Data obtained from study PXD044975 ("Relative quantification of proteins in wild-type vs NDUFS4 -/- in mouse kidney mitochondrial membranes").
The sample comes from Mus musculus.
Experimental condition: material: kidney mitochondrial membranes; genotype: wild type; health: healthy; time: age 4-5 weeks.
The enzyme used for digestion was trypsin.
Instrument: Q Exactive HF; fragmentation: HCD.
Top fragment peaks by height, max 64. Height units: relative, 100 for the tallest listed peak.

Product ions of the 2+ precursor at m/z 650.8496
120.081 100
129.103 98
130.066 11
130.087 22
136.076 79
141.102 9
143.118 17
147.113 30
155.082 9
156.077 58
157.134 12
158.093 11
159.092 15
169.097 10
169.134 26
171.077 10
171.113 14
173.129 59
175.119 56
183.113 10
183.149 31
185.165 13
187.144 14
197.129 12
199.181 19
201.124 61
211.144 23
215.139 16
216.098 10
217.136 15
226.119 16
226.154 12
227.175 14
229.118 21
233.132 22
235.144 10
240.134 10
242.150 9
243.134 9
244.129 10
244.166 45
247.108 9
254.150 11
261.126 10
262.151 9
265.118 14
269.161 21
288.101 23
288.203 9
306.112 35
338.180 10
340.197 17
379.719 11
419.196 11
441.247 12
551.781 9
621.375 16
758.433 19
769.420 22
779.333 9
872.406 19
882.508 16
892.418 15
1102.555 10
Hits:
* GTM(ox)ILTNLTALH (almost certain)
PTMs: oxidation on M3
Molecular formula: C56H97N15O18S
Calculated mass: 1299.6857 Da
Mass error: -0.8 ppm
Protein: Cytochrome P450 2J5 (Cyp2j5, O54749)
Position in protein: 397-408
Stretches of unproven order: G1-M3, T6-L8
Peak annotations: y1 = 156.08, y2 = 269.16, y3 = 340.20, y4 = 441.25, y7 = 769.42, y8 = 882.51, b3 = 306.11, b4 = 419.20, b3-H2O = 288.10